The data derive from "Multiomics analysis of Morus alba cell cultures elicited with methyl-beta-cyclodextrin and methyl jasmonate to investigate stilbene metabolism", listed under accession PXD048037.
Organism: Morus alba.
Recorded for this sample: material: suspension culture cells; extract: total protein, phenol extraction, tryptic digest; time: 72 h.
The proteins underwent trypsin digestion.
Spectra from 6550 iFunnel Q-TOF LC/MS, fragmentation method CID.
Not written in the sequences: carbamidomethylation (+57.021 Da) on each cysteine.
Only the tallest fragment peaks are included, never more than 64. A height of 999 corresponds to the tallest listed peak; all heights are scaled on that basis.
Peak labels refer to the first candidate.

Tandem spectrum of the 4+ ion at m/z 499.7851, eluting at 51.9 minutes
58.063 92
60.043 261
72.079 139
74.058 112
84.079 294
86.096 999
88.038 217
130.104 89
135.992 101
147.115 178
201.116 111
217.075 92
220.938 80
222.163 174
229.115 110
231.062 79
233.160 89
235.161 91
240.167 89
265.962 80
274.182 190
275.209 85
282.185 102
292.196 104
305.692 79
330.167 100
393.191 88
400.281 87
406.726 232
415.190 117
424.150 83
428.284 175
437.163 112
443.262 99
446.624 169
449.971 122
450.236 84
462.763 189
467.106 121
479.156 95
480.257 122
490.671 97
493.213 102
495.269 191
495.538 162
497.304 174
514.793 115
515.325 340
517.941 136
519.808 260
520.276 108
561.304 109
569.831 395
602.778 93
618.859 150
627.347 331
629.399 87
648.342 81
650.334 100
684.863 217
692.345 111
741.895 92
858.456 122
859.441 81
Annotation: y(1)+ +K = 147.115 | y(2)+ +K = 275.209 | y(6)+ = 561.304 | y(9)++ +ILH = 462.763 | y(11)++ +TI = 569.831 | y(12)++ +D = 627.347 | y(13)++ +D = 684.863 | b(4)+ = 428.284 | b(5)+ +S = 515.325 | b(8)+ +LDD = 858.456 | b(9)++ +T = 480.257 | b(5)-H2O+ = 497.304 | internal-DTI = 330.167 | imm(V) = 72.079 | imm(L/I) = 86.096
Putative peptide: KVTVSLDDTIILHGGGDKK (99%)
PTMs: none
Elemental formula: C87H150N24O29
Calculated monoisotopic mass: 1995.1001 Da
Mass error: +5.6 ppm
Explained intensity: 38%
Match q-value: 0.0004
Protein match: Chaperonin CPN60-like 2 (L484_005105, W9SI39)
Residues: 307-325
Neutral mass: 1995.111 Da
Order not fixed by the main ion series: K1-V4, I11-H13, G14-D17